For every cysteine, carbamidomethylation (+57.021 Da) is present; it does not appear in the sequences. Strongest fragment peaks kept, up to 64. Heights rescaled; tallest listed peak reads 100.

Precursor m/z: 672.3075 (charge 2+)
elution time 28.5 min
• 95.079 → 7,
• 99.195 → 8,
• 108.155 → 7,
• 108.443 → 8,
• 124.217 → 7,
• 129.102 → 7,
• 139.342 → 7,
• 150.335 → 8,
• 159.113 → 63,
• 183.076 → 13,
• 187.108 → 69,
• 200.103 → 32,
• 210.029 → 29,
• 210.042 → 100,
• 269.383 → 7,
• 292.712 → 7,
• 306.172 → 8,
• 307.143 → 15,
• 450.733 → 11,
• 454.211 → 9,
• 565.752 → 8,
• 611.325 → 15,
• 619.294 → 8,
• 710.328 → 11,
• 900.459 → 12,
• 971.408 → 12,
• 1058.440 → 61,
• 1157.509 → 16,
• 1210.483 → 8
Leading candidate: SVVSCTGAQFCK
How sure: confident
Could also be: none close
Error: -0.4 ppm | Intensity explained: 52% | Backbone bonds with an ion: 6 of 11 | Taxon: Synechocystis sp.
Peak annotations: 187.11 -> b2, 159.11 -> a2, 1058.44 -> y9, 200.10 -> int(AQ), 1157.51 -> y10, 307.14 -> y2, 971.41 -> y8, 710.33 -> y6, 454.21 -> y3, 129.10 -> y1-H2O

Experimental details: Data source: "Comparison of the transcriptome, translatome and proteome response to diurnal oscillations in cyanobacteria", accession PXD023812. The sample under study is from Synechocystis sp. PCC 6803 substr. GT-I. Experimental condition: strain: PCC 6803 substrain GT-I; material: cells; medium: BG-11; setting: turbidostat photobioreactor, artificial day-night light regime, 7% CO2. The peptides come from proteins digested with trypsin. Spectra were acquired by HCD fragmentation; the instrument was Q Exactive HF.